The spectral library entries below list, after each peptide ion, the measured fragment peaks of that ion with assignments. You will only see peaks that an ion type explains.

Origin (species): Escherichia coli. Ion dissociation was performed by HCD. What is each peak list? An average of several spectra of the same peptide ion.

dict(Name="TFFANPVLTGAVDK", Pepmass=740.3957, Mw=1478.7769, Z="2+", peakList=[(120.082, 73, "F immonium"), (129.103, 56, "y1-H2O"), (147.114, 22, "y1"), (185.166, 16, "int(VL-CO)"), (187.145, 15, "int(LT-CO)"), (197.130, 17, "int(PV)"), (213.161, 14, "int(VL)"), (215.141, 18, "int(LT)"), (219.115, 15, "int(FA)"), (221.130, 89, "a2"), (244.132, 17, "y2-H2O"), (249.125, 74, "b2"), (333.158, 15, "int(FAN)"), (396.193, 29, "b3"), (489.271, 16, "y5"), (590.319, 26, "y6"), (703.405, 23, "y7"), (899.527, 100, "y9"), (1013.570, 28, "y10"), (1084.607, 24, "y11"), (1231.677, 20, "y12")])
P(correct): 0.99